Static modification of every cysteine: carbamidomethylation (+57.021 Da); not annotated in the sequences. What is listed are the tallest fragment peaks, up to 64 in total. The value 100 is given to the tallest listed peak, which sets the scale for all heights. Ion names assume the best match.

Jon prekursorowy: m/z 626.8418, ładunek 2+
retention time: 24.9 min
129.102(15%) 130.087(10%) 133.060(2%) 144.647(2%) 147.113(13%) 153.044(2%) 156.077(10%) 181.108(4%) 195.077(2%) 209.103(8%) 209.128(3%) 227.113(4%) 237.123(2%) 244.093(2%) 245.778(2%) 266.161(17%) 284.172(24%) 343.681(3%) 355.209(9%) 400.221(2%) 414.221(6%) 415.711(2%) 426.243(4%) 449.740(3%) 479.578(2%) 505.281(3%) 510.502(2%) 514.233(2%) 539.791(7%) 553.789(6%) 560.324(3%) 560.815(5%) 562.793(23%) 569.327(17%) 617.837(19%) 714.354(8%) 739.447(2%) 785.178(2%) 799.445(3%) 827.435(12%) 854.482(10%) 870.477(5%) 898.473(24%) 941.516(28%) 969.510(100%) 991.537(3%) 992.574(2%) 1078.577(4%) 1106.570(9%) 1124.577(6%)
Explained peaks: 147.11 is y1 +K, 284.17 is y2 +H, 355.21 is y3 +A, 426.24 is y4 +A, 739.45 is y7 +SIL, 569.33 is y10^2+ +QNR, 244.09 is b2 +DQ, 514.23 is b4 +NR, 714.35 is b6 +SI, 827.44 is b7 +L, 414.22 is b7^2+, 898.47 is b8 +A, 449.74 is b8^2+, 969.51 is b9 +A, 1106.57 is b10 +H, 553.79 is b10^2+, 129.10 is y1-H2O, 130.09 is y1-NH3, 266.16 is y2-H2O, 560.32 is y10-H2O^2+, 560.82 is y10-NH3^2+, 799.45 is a7, 870.48 is a8, 941.52 is a9, 1078.58 is a10, 617.84 is precursor-H2O^2+, 181.11 is internal AH-CO, 209.10 is internal AH
Plausible peptides:
#1 DQNRSILAAHK (firm)
Calculated monoisotopic mass: 1251.6684 Da | Error: +0.5 ppm | Share of listed intensity explained: 80% | Species: Trichoplusia ni | Residues whose order the peaks leave open: N3-R4, S5-I6

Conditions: The specimen is from Trichoplusia ni. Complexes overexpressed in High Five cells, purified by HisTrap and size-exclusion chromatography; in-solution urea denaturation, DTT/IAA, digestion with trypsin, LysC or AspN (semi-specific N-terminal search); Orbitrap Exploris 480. Experimental condition: strain: High Five cells; material: purified recombinant human UBR4/KCMF1/CALM1 complex with copurified insect proteins; extract: HisTrap affinity and size-exclusion purification. The peptides result from digestion with trypsin. Run on Orbitrap Exploris 480, fragmented with HCD.